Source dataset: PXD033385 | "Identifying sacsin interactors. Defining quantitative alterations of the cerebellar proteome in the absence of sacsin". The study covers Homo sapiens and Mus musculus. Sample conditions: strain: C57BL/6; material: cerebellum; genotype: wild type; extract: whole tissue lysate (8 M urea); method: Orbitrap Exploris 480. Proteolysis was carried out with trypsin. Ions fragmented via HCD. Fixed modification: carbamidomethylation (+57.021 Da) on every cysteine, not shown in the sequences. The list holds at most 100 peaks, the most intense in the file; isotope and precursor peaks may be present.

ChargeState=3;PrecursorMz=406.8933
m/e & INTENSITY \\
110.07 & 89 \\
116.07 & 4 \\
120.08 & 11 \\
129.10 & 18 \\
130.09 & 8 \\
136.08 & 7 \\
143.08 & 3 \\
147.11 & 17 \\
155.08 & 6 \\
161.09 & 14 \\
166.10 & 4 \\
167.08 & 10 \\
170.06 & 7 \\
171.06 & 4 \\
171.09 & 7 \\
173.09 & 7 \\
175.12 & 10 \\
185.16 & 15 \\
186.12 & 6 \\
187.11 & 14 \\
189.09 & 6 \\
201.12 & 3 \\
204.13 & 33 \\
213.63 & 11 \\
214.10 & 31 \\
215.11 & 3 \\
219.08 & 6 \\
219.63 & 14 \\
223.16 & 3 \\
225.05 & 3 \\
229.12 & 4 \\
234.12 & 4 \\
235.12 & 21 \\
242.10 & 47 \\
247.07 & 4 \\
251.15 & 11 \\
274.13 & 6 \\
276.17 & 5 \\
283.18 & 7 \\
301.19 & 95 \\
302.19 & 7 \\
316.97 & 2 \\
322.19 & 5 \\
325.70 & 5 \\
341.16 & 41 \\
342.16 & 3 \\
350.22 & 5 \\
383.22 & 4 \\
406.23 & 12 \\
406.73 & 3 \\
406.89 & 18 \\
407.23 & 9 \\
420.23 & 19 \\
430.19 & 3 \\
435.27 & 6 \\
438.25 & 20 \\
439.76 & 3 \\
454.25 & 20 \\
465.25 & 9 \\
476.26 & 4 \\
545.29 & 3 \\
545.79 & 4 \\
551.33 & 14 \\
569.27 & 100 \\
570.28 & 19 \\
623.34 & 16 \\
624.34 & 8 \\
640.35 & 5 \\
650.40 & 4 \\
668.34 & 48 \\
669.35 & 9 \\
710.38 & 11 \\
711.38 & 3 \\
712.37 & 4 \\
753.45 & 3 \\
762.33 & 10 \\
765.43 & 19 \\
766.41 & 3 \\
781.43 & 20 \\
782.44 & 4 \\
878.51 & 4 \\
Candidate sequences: no confident match